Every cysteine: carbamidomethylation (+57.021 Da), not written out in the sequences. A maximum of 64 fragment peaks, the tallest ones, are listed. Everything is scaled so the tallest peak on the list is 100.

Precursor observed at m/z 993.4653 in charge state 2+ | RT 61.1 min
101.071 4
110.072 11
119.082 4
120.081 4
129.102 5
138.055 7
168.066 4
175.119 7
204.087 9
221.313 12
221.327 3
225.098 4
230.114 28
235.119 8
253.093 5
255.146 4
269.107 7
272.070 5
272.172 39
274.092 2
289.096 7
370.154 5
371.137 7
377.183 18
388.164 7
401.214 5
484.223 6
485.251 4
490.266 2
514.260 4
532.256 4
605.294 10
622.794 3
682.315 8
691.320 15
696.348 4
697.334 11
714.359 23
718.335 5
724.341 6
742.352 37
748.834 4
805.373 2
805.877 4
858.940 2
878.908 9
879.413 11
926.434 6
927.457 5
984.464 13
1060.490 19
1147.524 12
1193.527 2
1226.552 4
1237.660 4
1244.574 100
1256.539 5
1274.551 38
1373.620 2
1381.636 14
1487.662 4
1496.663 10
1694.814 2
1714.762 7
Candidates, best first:
1) TQFLDHPSPSSAWMEPR (prob. 0.99)
Share of listed intensity explained: 68%
Interpreted peaks:
101.071 4 Imm-Q
110.072 11 Imm-H
119.082 4 unknown
120.081 4 Imm-F
129.102 5 unknown
138.055 7 unknown
168.066 4 unknown
175.119 7 y1
204.087 9 unknown
221.313 12 unknown
221.327 3 unknown
225.098 4 DH-CO internal
230.114 28 b2
235.119 8 HP internal
253.093 5 DH internal
255.146 4 y2-NH3
269.107 7 unknown
272.070 5 unknown
272.172 39 y2
274.092 2 unknown
289.096 7 unknown
370.154 5 unknown
371.137 7 unknown
377.183 18 b3
388.164 7 unknown
401.214 5 y3
484.223 6 unknown
485.251 4 unknown
490.266 2 b4
514.260 4 unknown
532.256 4 y4
605.294 10 b5
622.794 3 y11 2+
682.315 8 y12-H2O 2+
691.320 15 y12 2+
696.348 4 unknown
697.334 11 unknown
714.359 23 unknown
718.335 5 y5
724.341 6 b6-H2O
742.352 37 b6
748.834 4 y13 2+
805.373 2 y14 2+
805.877 4 y14 2+ isotope
858.940 2 unknown
878.908 9 y15 2+
879.413 11 y15 2+ isotope
926.434 6 b8
927.457 5 unknown
984.464 13 p-H2O 2+
1060.490 19 y9
1147.524 12 y10
1193.527 2 unknown
1226.552 4 unknown
1237.660 4 unknown
1244.574 100 y11
1256.539 5 unknown
1274.551 38 unknown
1373.620 2 unknown
1381.636 14 y12
1487.662 4 unknown
1496.663 10 y13
1694.814 2 unknown
1714.762 7 b15
Likely also present: QCVINVPSLCGMDHTEK, charge 2, m/z 994.46; its peaks: b2 289.10, b3 388.16, y4 514.26, b6 714.36, y11 1274.55, y12 1373.62, y13 1487.66

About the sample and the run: Material from Homo sapiens was analysed. Digestion was done with trypsin. The experiment used HCD for fragmentation.